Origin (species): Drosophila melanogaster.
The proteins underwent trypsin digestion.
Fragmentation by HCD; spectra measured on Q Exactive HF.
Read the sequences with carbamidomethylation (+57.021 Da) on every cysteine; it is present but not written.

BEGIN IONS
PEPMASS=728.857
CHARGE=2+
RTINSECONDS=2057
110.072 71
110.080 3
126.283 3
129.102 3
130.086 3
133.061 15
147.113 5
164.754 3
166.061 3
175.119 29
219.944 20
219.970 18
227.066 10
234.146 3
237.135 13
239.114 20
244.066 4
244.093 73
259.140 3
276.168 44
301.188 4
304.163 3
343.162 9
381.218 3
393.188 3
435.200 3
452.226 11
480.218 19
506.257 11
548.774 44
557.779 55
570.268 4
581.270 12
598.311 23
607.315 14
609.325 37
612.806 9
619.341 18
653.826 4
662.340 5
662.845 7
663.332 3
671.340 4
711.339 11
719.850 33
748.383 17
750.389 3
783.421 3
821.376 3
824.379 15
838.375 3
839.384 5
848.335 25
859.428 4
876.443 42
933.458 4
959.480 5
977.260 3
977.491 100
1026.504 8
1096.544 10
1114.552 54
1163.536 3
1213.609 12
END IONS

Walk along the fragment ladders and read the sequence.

Precursor m/z 728.857, charge 2+, neutral mass 1455.699 Da.

y series from the C-terminal end, starting value H2O + H+ (19.018):
y1 175.119: +156.101 = R
y2 276.168: +101.049 = T
y4 506.257: +230.089 = a gap, perhaps E + T, or M + V
y5 619.341: +113.084 = L/I
y6 748.383: +129.042 = E
y7 876.443: +128.060 = Q
y8 977.491: +101.048 = T
y9 1114.552: +137.061 = H
y10 1213.609: +99.057 = V
From the last y ion to the whole peptide (MH+): 243.10 = a gap, perhaps D + Q, or E + N, or G + W

b fragments, read from the N-terminus, starting with one proton (1.007):
b2 244.093: +243.086 = a gap, perhaps D + Q, or E + N, or G + W
b3 343.162: +99.069 = V
b4 480.218: +137.056 = H
b5 581.270: +101.052 = T
b7 838.375: +257.105 = a gap, perhaps A + W, or E + Q

So far the sequence reads <gap 243.086>VHTQEL<gap 230.089>TR, with masses in place of the unread parts. L stands for leucine or isoleucine, which have the same mass.

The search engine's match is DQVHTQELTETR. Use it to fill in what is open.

The gap of 243.086 is DQ, calculated 243.086.
The gap of 230.089 is TE, calculated 230.090.
The peptide's calculated mass is 1455.695 Da.

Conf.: near certain, 99%
Peak labels:
ion	m/z
y1	175.119
y2	276.168
y4	506.257
y5	619.341
y6	748.383
y7	876.443
y8	977.491
y9	1114.552
y9++	557.779
y10	1213.609
y10++	607.315
y11++	671.340
b2	244.093
b3	343.162
b4	480.218
b5	581.270
b7	838.375
y2-NH3	259.140
y8-H2O	959.480
y9-H2O	1096.544
y9-H2O++	548.774
y10-H2O++	598.311
y11-H2O++	662.340
b2-NH3	227.066
b10-H2O	1163.536
a4	452.226
p-H2O++	719.850
internal VH	237.135
internal HT	239.114
imm(H)	110.072
y11-H2O++ isotope	662.845